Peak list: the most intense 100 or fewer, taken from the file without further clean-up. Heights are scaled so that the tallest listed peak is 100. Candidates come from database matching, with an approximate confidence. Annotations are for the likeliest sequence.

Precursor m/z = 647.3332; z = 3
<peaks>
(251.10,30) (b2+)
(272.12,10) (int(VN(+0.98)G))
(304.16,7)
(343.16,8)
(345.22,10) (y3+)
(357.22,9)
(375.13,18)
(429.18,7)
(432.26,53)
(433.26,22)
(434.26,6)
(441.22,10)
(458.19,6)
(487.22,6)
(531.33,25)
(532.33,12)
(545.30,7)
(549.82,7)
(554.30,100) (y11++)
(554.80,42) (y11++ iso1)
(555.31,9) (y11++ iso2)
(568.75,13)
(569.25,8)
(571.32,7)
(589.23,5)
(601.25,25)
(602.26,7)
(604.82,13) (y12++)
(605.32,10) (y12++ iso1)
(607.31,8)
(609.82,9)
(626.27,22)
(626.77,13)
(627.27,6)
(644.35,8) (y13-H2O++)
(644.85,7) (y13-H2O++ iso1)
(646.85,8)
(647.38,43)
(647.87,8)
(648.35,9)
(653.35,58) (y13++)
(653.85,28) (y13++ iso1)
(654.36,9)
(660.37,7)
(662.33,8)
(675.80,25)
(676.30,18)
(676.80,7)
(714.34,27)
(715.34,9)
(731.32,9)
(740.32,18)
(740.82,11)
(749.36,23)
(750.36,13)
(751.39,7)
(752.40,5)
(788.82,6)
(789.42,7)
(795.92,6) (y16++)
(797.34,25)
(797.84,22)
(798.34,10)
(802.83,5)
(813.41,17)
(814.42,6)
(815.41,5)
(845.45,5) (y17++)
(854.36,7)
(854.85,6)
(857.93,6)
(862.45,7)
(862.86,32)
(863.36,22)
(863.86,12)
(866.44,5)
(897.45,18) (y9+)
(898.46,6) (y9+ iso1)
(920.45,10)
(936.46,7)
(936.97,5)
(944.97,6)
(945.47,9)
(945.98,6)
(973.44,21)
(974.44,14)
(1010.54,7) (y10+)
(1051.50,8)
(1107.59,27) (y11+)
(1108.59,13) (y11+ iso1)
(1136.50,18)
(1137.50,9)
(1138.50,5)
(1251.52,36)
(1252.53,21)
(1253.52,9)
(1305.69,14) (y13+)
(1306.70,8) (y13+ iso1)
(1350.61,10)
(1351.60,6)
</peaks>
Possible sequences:
#1 SYVN(+0.98)GIPTPLGGTHEAGLR (firm)
Molecular formula: C85H134N24O28
Intensity explained: 30%
Cleavages seen: 8 of 18
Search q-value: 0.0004
Observed mass: 1938.978 Da
Residues the ladder does not order: S1-Y2, N4-I6, G11-A16, G17-R19

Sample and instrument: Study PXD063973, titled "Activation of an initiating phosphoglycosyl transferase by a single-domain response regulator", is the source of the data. Sample: Myxococcus xanthus DK 1622. Conditions of this sample: strain: DK1622 background; material: cells. Protease used: trypsin. The instrument was Orbitrap Exploris 480, and the fragmentation method was HCD.